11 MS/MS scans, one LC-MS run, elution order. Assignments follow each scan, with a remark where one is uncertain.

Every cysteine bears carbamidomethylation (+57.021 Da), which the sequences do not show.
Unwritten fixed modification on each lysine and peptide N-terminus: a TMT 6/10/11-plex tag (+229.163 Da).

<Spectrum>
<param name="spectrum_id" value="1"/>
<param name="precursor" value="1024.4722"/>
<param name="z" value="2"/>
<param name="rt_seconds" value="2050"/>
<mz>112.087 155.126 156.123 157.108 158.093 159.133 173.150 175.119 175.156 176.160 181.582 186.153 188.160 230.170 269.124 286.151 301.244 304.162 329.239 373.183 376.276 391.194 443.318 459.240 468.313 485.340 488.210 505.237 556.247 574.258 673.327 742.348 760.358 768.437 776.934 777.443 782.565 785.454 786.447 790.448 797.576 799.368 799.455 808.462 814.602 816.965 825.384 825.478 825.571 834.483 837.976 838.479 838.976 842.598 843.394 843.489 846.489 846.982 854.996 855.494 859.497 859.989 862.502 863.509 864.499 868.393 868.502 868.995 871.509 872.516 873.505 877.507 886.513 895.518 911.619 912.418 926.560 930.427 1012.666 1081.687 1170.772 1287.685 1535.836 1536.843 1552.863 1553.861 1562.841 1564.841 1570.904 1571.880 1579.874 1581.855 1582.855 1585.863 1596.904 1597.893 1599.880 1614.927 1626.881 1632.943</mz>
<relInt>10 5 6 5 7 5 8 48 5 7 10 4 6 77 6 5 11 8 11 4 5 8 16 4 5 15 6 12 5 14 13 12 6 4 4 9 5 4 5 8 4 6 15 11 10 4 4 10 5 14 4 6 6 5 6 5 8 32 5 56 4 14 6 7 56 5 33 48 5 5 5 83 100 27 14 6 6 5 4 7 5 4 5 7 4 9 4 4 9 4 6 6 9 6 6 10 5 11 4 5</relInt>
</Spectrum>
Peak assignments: y1 175.119; y2 304.162; y3 391.194; y4 505.237; b1 329.239; b2 485.340; b3 842.598; y1-H2O 157.108; y1-NH3 158.093; y2-H2O 286.151; y3-H2O 373.183; y4-NH3 488.210; y5-H3PO4 574.258; y6-H3PO4 673.327; y7-H3PO4 760.358; b2-NH3 468.313; b3-NH3 825.571; b4-H3PO4 911.619; a1 301.244; a3 814.602; Imm-R-NH3 112.087; whole tag 230.170
Possible sequences:
1. VRKS(ph)T(ph)SVS(ph)NSER (prob. 0.45)
2. VRKS(ph)TS(ph)VS(ph)NSER (prob. 0.40)
3. VRKST(ph)S(ph)VS(ph)NSER (prob. 0.15)
The doubt is over which residue is modified.
Precursor neutral mass: 2046.930 Da

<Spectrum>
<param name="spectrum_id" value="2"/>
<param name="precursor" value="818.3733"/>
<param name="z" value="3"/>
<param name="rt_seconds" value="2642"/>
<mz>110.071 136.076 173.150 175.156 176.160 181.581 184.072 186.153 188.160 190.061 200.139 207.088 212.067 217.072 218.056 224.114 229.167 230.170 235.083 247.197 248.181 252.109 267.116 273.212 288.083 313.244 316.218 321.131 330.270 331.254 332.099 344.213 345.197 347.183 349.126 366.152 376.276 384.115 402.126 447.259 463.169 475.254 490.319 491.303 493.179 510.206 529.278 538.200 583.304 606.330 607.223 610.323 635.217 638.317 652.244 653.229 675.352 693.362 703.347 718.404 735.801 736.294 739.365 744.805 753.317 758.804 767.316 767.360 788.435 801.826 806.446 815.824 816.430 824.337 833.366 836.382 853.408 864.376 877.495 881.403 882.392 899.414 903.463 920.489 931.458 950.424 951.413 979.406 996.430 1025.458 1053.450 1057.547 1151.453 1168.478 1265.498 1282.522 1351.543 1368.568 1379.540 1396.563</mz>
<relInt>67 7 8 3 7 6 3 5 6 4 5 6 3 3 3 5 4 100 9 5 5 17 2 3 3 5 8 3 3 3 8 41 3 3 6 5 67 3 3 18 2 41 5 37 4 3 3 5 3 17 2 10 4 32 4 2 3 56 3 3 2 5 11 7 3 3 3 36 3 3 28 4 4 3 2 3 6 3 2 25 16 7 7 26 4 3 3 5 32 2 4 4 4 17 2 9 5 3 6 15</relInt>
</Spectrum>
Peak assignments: y1 376.276; y2 491.303; y3 606.330; y4 693.362; y4²⁺ 347.183; y5 806.446; y6 920.489; y7 1057.547; y7²⁺ 529.278; b1 344.213; b2 475.254; b3 638.317; b4 767.360; b5 881.403; b6 996.430; b7 1053.450; b8 1168.478; b9 1282.522; b10 1396.563; b11²⁺ 767.316; b12²⁺ 824.337; y4-H2O 675.352; y5-H2O 788.435; y6-NH3 903.463; b5-NH3 864.376; b6-NH3 979.406; b8-NH3 1151.453; b9-NH3 1265.498; b10-NH3 1379.540; b11-NH3²⁺ 758.804; b12-NH3²⁺ 815.824; a1 316.218; a2 447.259; a3 610.323; a4 739.365; a5 853.408; a7 1025.458; a10 1368.568; internal-NH-CO 224.114; internal-NH 252.109; internal-N(deam)GD 288.083; internal-NNH 366.152; internal-NN(deam)GD 402.126; internal-MYEN 538.200; Imm-H 110.071; Imm-Y 136.076; whole tag 230.170
Possible sequences:
1. NMYENN(deam)GDNNHNISDDK (prob. 0.95)
2. NMYEN(deam)NGDNNHNISDDK (prob. 0.05)
The doubt is over which residue is modified.
Precursor neutral mass: 2452.098 Da
Order not shown by the fragments: none

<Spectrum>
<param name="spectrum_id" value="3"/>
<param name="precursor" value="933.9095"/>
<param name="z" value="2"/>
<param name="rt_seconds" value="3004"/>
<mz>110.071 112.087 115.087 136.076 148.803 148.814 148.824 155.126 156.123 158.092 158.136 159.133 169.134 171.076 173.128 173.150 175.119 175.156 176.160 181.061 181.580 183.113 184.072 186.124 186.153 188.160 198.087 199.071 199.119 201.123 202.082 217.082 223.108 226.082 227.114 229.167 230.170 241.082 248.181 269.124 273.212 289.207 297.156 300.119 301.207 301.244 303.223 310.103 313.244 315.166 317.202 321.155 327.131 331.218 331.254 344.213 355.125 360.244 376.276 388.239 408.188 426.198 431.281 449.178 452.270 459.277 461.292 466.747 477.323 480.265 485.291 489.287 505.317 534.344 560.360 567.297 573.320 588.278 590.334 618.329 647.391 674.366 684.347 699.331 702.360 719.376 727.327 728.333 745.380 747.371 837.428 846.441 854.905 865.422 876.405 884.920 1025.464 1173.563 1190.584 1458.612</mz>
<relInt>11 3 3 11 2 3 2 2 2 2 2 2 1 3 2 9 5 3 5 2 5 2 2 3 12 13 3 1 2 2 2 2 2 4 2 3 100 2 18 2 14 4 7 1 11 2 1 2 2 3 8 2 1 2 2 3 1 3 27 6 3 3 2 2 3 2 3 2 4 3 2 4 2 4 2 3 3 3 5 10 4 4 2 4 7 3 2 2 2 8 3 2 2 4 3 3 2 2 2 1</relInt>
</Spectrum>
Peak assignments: y1 175.119; y4 588.278; b1 317.202; b2 480.265; b3 567.297; b4 727.327; y1-NH3 158.092; y2-NH3 321.155; a1 289.207; a2 452.270; a4 699.331; Imm-R-NH3 112.087; Imm-Y 136.076; whole tag 230.170; b4+i 728.333
Possible sequences:
1. SYSCIS(ph)DRSYYR isolated at M+1 (prob. 0.65)
Precursor neutral mass: 1865.804 Da (M+1 peak)

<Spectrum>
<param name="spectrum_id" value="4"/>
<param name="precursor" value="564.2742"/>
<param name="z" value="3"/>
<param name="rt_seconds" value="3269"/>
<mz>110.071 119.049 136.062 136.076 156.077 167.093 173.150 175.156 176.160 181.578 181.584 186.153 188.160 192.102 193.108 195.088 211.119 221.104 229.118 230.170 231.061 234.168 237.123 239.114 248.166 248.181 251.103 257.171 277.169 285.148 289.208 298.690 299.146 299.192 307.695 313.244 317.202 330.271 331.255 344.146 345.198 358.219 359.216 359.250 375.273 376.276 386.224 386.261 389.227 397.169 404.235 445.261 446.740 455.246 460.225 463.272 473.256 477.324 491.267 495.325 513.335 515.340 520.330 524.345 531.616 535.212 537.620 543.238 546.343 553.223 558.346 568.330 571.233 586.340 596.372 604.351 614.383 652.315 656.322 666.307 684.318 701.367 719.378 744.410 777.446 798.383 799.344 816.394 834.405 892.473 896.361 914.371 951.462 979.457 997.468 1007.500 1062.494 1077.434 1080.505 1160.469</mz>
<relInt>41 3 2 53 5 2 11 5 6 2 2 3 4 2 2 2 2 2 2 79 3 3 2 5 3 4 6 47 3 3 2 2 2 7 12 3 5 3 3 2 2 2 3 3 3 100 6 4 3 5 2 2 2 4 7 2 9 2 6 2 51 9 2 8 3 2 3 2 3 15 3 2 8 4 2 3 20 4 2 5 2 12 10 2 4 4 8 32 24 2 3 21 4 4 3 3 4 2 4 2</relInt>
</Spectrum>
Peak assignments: y1 376.276; y2 513.335; y2²⁺ 257.171; y3 614.383; y3²⁺ 307.695; y4 777.446; y4²⁺ 389.227; y5 892.473; y5²⁺ 446.740; y6 1007.500; b1 397.169; b3 571.233; b4 684.318; b5 799.344; b6 914.371; b7 1077.434; y1-NH3 359.250; y2-H2O 495.325; y3-H2O 596.372; y3-H2O²⁺ 298.690; b2-H3PO4 386.224; b3-H3PO4 473.256; b3-H2O 553.223; b4-H3PO4 586.340; b4-H2O 666.307; b5-H3PO4 701.367; b6-H3PO4 816.394; b6-H2O 896.361; b7-H3PO4 979.457; b8-H3PO4 1080.505; b8-H2O 1160.469; a3 543.238; a4 656.322; precursor-H3PO4³⁺ 531.616; internal-TH-CO 211.119; internal-TH-H2O 221.104; internal-LD 229.118; internal-DD 231.061; internal-TH 239.114; internal-LDD 344.146; Imm-H 110.071; Imm-Y 136.076; whole tag 230.170
Possible sequences:
1. S(ph)SSLDDYTHK (prob. 0.65)
2. SS(ph)SLDDYTHK (prob. 0.20)
3. SSS(ph)LDDYTHK (prob. 0.15)
The doubt is over which residue is modified.
Precursor neutral mass: 1689.801 Da

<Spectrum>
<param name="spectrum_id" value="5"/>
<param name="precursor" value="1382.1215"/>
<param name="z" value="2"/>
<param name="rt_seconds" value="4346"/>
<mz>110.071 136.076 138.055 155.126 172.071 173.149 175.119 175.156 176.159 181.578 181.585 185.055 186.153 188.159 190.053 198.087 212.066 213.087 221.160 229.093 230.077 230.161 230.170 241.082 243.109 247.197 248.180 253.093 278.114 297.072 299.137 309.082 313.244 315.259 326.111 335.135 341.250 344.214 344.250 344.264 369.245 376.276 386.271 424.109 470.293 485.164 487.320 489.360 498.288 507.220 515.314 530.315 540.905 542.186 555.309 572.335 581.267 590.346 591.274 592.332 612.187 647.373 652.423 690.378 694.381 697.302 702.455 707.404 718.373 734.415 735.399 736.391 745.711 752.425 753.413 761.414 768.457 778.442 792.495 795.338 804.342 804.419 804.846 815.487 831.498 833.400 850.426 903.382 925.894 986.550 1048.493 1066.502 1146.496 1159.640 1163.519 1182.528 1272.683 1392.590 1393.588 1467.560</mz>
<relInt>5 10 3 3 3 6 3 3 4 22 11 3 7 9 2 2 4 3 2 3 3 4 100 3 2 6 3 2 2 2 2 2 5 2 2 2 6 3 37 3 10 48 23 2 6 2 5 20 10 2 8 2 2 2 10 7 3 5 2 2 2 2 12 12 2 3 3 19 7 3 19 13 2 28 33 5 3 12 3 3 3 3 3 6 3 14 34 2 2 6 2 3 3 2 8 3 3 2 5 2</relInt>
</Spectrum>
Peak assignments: y1 376.276; y2 489.360; y3 652.423; y4 815.487; y6 986.550; y9 1272.683; b1 386.271; b2 515.314; b3 572.335; b4 735.399; b5 850.426; b2-NH3 498.288; b3-NH3 555.309; b4-NH3 718.373; b5-NH3 833.400; b7-H3PO4 1048.493; b8-H3PO4 1163.519; b10-H3PO4 1392.590; b12-H3PO4²⁺ 804.342; a2 487.320; a4 707.404; internal-AGN 243.109; internal-GNY 335.135; Imm-Y 136.076; whole tag 230.170; b12-H3PO4²⁺+i 804.846; b10-H3PO4+i 1393.588
Possible sequences:
1. REGYN(deam)S(ph)EDNDNTAGNYYLK isolated at M+1 (prob. 0.85)
Precursor neutral mass: 2762.228 Da (M+1 peak)
Order not shown by the fragments: S6-D10, N11-A13, G14-N15

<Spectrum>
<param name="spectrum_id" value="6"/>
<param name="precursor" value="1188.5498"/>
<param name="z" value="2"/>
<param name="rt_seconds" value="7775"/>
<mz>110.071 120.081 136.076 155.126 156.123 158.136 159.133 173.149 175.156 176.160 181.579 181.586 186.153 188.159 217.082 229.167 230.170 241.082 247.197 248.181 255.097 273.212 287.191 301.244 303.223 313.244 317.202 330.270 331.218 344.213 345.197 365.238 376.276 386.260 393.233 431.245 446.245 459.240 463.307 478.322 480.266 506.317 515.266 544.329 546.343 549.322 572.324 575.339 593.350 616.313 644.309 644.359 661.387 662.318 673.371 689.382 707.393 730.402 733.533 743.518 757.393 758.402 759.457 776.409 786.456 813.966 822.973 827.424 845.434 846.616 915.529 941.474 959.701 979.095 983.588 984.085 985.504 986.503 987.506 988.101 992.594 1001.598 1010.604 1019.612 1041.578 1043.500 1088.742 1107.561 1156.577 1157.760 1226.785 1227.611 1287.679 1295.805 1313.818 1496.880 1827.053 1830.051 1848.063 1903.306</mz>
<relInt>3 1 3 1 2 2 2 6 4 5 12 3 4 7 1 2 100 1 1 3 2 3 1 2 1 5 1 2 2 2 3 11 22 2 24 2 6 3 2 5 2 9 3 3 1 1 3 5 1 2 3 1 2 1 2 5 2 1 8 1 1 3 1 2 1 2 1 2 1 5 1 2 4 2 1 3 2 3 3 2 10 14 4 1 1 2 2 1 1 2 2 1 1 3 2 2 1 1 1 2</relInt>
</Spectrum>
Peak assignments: y1 376.276; y2 733.533; y3 846.616; y4 959.701; y5 1088.742; b1 393.233; b2 506.317; y6-H3PO4 1157.760; b3-H3PO4 575.339; b4-H3PO4 689.382; a1 365.238; a2 478.322; Imm-Y 136.076; whole tag 230.170
Possible sequences:
1. YIS(ph)NS(ph)S(ph)S(ph)EILKK (prob. 0.75)
Precursor neutral mass: 2375.085 Da

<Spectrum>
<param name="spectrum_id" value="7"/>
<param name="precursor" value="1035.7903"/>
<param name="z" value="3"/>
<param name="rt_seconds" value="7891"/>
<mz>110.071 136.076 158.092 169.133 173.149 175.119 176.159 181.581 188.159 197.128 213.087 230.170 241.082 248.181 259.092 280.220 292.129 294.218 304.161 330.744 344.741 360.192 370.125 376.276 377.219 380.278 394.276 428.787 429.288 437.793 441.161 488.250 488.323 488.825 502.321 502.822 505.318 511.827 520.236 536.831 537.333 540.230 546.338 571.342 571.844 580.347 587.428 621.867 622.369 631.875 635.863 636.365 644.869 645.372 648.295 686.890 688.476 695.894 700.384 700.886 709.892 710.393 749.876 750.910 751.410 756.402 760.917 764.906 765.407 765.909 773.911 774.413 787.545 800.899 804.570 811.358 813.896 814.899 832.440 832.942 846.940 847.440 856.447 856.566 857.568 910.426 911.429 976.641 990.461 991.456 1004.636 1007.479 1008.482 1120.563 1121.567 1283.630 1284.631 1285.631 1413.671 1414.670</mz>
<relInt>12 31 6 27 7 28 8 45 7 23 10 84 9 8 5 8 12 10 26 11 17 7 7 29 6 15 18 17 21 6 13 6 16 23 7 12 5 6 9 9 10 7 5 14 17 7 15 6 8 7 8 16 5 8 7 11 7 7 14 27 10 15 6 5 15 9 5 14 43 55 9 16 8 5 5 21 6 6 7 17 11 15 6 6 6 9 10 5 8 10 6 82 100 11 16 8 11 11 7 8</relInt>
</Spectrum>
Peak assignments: y1 175.119; y2 304.161; y4 520.236; y5 648.295; y6 811.358; y7 910.426; y8 1007.479; y9 1120.563; y10 1283.630; b1 587.428; b1²⁺ 294.218; b2 688.476; b2²⁺ 344.741; b3 787.545; b3²⁺ 394.276; y1-NH3 158.092; y8-NH3 990.461; b4-H3PO4 856.566; b4-H3PO4²⁺ 428.787; b5-H3PO4²⁺ 502.321; internal-PVY 360.192; internal-PVYQ 488.250; Imm-Y 136.076; whole tag 230.170; b4-H3PO4+i 857.568; y7+i 911.429; y8-NH3+i 991.456; y8+i 1008.482; y10+i 1284.631; y10+2i 1285.631
Possible sequences:
1. KTVS(ph)FS(ph)S(ph)EEEYIPVYQSEER (prob. 0.85)
2. KTVS(ph)FSS(ph)EEEY(ph)IPVYQSEER (prob. 0.05)
3. KTVS(ph)FS(ph)SEEEY(ph)IPVYQSEER (prob. 0.05)
The doubt is over which residue is modified.
Precursor neutral mass: 3104.349 Da
Order not shown by the fragments: S4-E10, S17-E18

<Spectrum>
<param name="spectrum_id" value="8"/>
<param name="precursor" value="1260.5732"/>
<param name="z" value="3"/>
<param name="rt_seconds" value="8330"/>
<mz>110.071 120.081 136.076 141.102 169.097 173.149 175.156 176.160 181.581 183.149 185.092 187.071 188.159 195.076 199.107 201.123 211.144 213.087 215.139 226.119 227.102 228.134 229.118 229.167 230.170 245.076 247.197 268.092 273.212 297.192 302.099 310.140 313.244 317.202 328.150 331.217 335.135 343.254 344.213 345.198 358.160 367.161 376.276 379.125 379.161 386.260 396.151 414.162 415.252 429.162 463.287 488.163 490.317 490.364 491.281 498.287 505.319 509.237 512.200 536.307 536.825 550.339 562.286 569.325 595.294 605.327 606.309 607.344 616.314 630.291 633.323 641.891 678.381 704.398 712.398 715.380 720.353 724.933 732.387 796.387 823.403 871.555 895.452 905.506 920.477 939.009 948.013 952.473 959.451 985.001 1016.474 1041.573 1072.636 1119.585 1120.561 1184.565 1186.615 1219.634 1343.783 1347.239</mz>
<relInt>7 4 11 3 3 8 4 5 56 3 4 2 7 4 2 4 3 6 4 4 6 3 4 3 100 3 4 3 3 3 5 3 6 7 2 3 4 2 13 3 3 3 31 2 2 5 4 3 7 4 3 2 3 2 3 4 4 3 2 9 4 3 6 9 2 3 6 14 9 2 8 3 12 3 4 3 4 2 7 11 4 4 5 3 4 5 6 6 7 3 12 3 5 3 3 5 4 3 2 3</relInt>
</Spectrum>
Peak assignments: y1 376.276; y2 536.307; y3 607.344; y4 678.381; y6 905.506; b1 344.213; b2 415.252; b3 562.286; b4 633.323; b5 796.387; b6 959.451; b7 1016.474; b9 1184.565; b3-CH4SO 498.287; b4-CH4SO 569.325; b5-CH4SO 732.387; b6-CH4SO 895.452; b7-CH4SO 952.473; b9-CH4SO 1120.561; b10-CH4SO 1219.634; a4 605.327; internal-GPA 226.119; internal-N(deam)GE 302.099; internal-ELD 358.160; Imm-Y 136.076; whole tag 230.170
Possible sequences:
1. NAM(ox)AYYGPAVVT(ph)AN(deam)GELDIEAS(ph)TENIAACK isolated at M+1 (prob. 0.80)
Precursor neutral mass: 3778.698 Da (M+1 peak)

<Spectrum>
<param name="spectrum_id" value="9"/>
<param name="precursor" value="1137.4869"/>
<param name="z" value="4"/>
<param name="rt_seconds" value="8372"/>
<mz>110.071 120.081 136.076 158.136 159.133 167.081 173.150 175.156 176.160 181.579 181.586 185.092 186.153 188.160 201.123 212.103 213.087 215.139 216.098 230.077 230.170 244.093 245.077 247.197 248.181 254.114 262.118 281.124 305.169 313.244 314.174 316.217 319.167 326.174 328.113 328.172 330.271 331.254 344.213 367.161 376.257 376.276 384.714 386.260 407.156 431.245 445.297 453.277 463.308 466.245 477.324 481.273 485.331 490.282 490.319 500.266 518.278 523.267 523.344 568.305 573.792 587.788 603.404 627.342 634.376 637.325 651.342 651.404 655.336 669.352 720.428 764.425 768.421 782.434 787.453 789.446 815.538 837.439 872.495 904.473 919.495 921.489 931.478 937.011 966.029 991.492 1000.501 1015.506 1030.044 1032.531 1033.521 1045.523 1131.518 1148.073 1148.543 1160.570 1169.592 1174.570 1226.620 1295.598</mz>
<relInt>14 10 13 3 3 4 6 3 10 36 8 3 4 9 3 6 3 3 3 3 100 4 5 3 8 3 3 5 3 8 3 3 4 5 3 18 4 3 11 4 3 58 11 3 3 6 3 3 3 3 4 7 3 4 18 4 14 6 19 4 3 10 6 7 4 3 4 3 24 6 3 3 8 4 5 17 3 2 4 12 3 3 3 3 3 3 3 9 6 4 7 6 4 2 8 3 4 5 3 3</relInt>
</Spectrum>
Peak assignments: y1 376.276; y2 490.319; y3 603.404; b1 344.213; b2 481.273; b3 568.305; b4 669.352; b5 782.434; b9 1226.620; y5-H3PO4 787.453; y7-H3PO4 1032.531; b4-H2O 651.342; b4-H2O²⁺ 326.174; b5-H2O 764.425; a1 316.217; a2 453.277; Imm-H 110.071; Imm-F 120.081; whole tag 230.170
Possible sequences:
1. NHSTILTDDNT(ph)S(ph)DDKGAELFNEDS(ph)VNMS(ph)DINK (prob. 0.50)
2. NHSTILT(ph)DDNTS(ph)DDKGAELFNEDS(ph)VNMS(ph)DINK (prob. 0.10)
3. NHSTILT(ph)DDNT(ph)SDDKGAELFNEDS(ph)VNMS(ph)DINK (prob. 0.05)
4. NHSTILT(ph)DDNT(ph)S(ph)DDKGAELFNEDSVNMS(ph)DINK (prob. 0.05)
The doubt is over which residue is modified.
Precursor neutral mass: 4545.918 Da

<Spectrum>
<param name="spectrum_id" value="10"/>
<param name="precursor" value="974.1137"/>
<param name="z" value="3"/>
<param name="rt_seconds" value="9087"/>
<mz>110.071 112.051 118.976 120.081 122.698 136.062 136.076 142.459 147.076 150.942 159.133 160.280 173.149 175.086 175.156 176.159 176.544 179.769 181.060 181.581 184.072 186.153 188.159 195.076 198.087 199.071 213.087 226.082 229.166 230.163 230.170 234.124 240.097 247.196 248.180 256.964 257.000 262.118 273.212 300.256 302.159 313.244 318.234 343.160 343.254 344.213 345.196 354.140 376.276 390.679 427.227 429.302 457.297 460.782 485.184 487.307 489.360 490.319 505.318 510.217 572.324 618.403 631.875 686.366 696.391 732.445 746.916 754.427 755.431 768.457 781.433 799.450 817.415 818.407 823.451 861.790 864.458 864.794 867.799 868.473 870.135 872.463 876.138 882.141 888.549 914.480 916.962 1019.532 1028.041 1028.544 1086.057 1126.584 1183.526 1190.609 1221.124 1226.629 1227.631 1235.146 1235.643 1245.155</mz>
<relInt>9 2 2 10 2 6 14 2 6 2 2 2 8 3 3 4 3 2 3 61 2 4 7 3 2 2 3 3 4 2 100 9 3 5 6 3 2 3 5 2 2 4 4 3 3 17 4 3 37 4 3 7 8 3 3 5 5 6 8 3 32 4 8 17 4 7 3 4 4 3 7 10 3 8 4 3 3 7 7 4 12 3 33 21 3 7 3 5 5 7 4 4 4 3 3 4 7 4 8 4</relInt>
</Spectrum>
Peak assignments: y1 376.276; y2 505.318; y3 618.403; y4 732.445; y5 888.549; y8²⁺ 631.875; y9²⁺ 696.391; y10²⁺ 746.916; b1 344.213; b2 457.297; b3 572.324; b4 686.366; b5 799.450; y2-H2O 487.307; y17-H3PO4²⁺ 1183.526; b5-H2O 781.433; b6-H3PO4 868.473; a2 429.302; internal-LDN 343.160; Imm-F 120.081; whole tag 230.170
Possible sequences:
1. NLDNIS(ph)NT(ph)S(ph)TENFLRNIEK (prob. 0.75)
2. NLDNIS(ph)NT(ph)ST(ph)ENFLRNIEK (prob. 0.20)
The doubt is over which residue is modified.
Precursor neutral mass: 2919.319 Da

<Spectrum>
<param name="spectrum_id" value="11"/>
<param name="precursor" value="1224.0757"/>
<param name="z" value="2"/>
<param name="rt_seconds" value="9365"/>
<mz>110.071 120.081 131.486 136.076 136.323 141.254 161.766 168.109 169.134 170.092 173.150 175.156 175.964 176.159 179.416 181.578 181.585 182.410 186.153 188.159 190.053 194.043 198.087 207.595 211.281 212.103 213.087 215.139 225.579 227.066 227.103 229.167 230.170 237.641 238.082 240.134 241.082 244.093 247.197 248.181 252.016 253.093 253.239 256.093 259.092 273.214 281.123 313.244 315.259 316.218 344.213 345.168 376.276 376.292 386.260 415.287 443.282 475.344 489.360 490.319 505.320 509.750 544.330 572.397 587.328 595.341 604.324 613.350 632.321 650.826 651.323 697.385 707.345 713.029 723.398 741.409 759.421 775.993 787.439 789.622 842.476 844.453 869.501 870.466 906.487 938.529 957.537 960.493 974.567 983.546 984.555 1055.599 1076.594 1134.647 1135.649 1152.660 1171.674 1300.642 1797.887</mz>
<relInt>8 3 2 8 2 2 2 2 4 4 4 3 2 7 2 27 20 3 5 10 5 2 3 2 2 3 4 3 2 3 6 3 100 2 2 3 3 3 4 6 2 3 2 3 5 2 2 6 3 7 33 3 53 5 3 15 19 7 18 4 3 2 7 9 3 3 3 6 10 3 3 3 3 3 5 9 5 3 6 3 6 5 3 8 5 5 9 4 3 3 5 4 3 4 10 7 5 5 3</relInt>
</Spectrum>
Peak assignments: y1 376.276; y2 489.360; b1 344.213; b2 443.282; b3 544.330; b5 759.421; b6 906.487; y3-H3PO4 572.397; b4-H2O 613.350; b5-H2O 741.409; a1 316.218; a2 415.287; Imm-F 120.081; whole tag 230.170
Possible sequences:
1. NVTSQFIPVS(ph)S(ph)NNT(ph)LK (prob. 0.75)
Precursor neutral mass: 2446.137 Da

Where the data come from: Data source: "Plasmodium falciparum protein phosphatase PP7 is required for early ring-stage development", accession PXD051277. Sample from Plasmodium falciparum 3D7. The study examines the role of the calcium-dependent phosphatase PP7 in asexual blood-stage Plasmodium falciparum using a rapamycin-inducible DiCre gene disruption line. Schizonts from vehicle (DMSO) and rapamycin-treated PP7-HA:loxP parasites (five replicates each) were pooled into one TMT10plex set for phosphoproteomics, so each run mixes both conditions. Experimental condition: strain: 3D7 DiCre PP7-HA:loxP; material: schizonts (saponin-lysed parasite pellet); medium: RPMI 1640 with Albumax II in human erythrocytes; extract: SMOAC phosphopeptide enrichment, basic reversed-phase fractionation; tmt channels: vehicle (DMSO) vs rapamycin-induced PP7 disruption, 5 each; fraction: fraction 4. The sample was digested using trypsin. Mass spectrometer: Orbitrap Eclipse. Fragmentation method: HCD.